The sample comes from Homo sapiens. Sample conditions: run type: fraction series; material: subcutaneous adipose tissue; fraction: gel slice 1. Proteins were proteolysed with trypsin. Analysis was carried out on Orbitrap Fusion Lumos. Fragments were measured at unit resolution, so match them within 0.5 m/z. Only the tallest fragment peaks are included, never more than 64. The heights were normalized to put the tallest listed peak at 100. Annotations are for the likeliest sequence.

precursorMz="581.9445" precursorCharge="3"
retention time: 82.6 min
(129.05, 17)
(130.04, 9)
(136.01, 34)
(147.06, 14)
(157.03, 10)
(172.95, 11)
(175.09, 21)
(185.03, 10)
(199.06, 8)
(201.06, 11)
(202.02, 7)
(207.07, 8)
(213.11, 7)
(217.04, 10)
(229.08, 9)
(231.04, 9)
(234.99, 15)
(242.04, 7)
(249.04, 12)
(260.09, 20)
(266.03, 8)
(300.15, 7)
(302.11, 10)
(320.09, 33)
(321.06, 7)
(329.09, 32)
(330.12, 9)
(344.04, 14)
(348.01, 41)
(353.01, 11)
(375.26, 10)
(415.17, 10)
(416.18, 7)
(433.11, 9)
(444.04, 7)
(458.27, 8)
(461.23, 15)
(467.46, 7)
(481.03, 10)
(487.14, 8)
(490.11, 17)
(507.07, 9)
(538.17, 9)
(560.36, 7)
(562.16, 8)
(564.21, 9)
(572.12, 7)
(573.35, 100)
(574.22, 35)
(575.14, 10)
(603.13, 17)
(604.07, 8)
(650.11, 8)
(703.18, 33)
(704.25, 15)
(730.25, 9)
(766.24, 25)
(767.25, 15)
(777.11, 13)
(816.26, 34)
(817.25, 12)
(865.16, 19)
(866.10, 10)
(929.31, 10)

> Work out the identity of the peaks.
[(136.01, "immonium Y"), (147.06, "y1"), (242.04, "y2-18"), (260.09, "y2"), (302.11, "y5^2+"), (353.01, "b3"), (433.11, "b8^2+"), (490.11, "y4"), (538.17, "b5"), (562.16, "b10-18^2+"), (603.13, "y5"), (604.07, "y5 isotope"), (766.24, "y6"), (767.25, "y6 isotope"), (865.16, "b8"), (866.10, "b8 isotope")]

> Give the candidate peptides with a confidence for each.
SQHQGPDDIYLDDLK (99%)

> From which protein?
Phosphatidate phosphatase LPIN2 (LPIN2, Q92539), residues 395 to 409.

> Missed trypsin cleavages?
None.

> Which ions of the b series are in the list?
b3, b5 and b8.

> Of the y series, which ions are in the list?
y1, y2, y4, y5 and y6.